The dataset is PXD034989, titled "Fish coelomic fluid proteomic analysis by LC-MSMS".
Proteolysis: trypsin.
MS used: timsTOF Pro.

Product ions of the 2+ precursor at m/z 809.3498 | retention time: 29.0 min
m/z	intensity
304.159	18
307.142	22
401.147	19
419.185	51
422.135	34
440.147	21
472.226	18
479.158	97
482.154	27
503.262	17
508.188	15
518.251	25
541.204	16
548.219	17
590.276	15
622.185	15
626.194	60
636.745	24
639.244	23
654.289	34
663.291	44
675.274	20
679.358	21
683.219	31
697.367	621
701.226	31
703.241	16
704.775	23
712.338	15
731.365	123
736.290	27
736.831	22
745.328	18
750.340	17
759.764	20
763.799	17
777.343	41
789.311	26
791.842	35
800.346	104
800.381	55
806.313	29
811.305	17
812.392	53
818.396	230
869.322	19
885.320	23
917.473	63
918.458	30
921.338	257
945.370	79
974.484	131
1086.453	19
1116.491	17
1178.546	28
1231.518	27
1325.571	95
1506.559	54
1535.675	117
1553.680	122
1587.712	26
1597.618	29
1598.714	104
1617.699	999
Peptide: EYM(ox)GM(ox)GVSGGVVDER (very strong)
PTMs: oxidation on M3 and oxidation on M5
Chemical formula: C65H104N18O26S2
Monoisotopic mass: 1616.6811 Da
Precursor mass error: +2.5 ppm
Cleavages seen: 9 of 14
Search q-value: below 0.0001
Protein: Zona pellucida protein AX 4 isoform X1 (zpax4, A0A6P6PNG0)
Precursor neutral mass: 1616.685 Da
Assigned peaks: 304.16 -> y(2), 419.19 -> y(3), 518.25 -> y(4), 731.37 -> y(7), 818.40 -> y(8), 917.47 -> y(9), 974.48 -> y(10), 1178.55 -> y(12), 1325.57 -> y(13), 663.29 -> y(13)(2+), 440.15 -> b(3), 701.23 -> b(6), 800.38 -> y(8)-H2O, 654.29 -> y(13)-H2O(2+), 422.14 -> b(3)-H2O, 479.16 -> b(4)-H2O, 626.19 -> b(5)-H2O, 683.22 -> b(6)-H2O, 736.29 -> b(7)-CH4SO, 869.32 -> b(8)-H2O, 777.34 -> parent-CH4SO(2+), 800.35 -> parent-H2O(2+)